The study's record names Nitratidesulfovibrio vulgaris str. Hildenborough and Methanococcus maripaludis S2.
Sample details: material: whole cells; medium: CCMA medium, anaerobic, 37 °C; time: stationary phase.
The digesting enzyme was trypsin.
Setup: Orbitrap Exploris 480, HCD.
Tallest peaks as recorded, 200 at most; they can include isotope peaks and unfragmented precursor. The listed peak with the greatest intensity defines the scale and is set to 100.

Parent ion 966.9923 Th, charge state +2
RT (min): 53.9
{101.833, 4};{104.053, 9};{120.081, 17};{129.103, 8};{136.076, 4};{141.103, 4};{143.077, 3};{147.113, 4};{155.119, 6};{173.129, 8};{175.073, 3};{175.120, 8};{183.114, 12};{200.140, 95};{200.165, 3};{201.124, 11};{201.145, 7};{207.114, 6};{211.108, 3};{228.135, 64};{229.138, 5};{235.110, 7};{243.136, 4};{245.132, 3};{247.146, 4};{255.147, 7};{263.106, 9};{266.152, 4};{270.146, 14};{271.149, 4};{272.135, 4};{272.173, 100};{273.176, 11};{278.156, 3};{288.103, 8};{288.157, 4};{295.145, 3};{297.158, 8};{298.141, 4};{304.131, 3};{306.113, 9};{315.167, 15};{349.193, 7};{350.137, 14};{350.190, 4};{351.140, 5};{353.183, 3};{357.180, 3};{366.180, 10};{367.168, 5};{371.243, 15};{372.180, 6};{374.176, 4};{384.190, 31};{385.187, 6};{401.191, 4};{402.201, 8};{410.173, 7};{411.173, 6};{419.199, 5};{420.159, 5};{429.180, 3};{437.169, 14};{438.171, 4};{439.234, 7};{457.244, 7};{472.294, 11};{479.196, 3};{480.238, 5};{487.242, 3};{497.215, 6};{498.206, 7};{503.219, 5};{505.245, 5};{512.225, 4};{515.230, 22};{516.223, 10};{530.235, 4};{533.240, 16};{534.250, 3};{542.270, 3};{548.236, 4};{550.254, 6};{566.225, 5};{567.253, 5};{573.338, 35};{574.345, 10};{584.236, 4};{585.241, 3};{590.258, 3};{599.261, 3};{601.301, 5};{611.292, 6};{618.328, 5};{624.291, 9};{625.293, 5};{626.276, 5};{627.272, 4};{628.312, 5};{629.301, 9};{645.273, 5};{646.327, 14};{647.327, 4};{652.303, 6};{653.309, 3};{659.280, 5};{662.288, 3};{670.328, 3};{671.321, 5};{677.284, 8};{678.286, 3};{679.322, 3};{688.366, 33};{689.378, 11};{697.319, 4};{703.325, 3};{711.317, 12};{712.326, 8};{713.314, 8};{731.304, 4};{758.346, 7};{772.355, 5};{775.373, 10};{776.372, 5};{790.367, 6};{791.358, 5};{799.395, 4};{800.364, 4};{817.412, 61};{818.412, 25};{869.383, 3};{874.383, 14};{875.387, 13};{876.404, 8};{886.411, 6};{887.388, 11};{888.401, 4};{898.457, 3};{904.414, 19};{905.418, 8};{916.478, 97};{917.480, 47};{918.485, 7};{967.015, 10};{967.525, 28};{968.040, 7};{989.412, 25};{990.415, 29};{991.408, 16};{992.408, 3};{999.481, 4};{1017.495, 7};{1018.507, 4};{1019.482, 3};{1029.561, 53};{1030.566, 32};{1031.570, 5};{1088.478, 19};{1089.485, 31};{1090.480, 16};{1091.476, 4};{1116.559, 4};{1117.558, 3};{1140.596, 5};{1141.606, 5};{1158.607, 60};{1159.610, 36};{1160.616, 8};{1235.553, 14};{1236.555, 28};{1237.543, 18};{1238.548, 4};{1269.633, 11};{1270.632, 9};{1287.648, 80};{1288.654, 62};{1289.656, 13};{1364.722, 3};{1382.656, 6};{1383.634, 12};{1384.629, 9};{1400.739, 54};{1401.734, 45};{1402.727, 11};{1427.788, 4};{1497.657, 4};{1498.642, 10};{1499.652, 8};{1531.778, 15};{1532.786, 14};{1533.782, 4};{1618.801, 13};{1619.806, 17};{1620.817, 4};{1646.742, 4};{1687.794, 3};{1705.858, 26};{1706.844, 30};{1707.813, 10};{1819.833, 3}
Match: NISSMLEEIVEDTTVPR (confidence 0.99)
PTMs: none
Theoretical neutral mass: 1931.9510 Da
Intensity explained: 62%
Backbone bonds with an ion: 15 of 16
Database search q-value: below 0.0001
Stretches of unproven order: N1-I2
Peak assignments:
175.12: y1
272.17: y2
371.24: y3
472.29: y4
573.34: y5
688.37: y6
817.41: y7
916.48: y8
1029.56: y9
1158.61: y10
1287.65: y11
1400.74: y12
1531.78: y13
1618.80: y14
228.14: b2
315.17: b3
402.20: b4
533.24: b5
646.33: b6
775.37: b7
904.41: b8
1017.50: b9
1116.56: b10
255.15: y2-17
799.40: y7-18
1140.60: y10-18
1269.63: y11-18
211.11: b2-17
297.16: b3-18
298.14: b3-17
384.19: b4-18
515.23: b5-18
628.31: b6-18
629.30: b6-17
758.35: b7-17
886.41: b8-18
887.39: b8-17
999.48: b9-18
200.14: a2
505.25: a5
618.33: a6
175.07: int. SS
243.14: int. LE
245.13: int. ML
288.10: int. SSM-18
306.11: int. SSM
372.18: int. LEE
374.18: int. MLE
419.20: int. ISSM
503.22: int. MLEE
104.05: immonium M
201.15: a2 iso1
229.14: b2 iso1
273.18: y2 iso1
574.35: y5 iso1
647.33: b6 iso1
776.37: b7 iso1
818.41: y7 iso1
905.42: b8 iso1
917.48: y8 iso1
918.49: y8 iso2
1030.57: y9 iso1
1031.57: y9 iso2
1117.56: b10 iso1
1141.61: y10-18 iso1
1159.61: y10 iso1
1160.62: y10 iso2
1270.63: y11-18 iso1
1288.65: y11 iso1
1289.66: y11 iso2
1401.73: y12 iso1
1402.73: y12 iso2
1532.79: y13 iso1
1533.78: y13 iso2
1619.81: y14 iso1
1620.82: y14 iso2
Likely also present: ISSFDFFVDYSGSMAMK, 2+, precursor 966.43. Ions: y1 147.11, b2 201.12, y2 278.16, b3 288.16, y3 349.19, b5 550.25, y6 624.29, b6 697.32, y7 711.32, y8 874.38, y9 989.41, y10 1088.48, y11 1235.55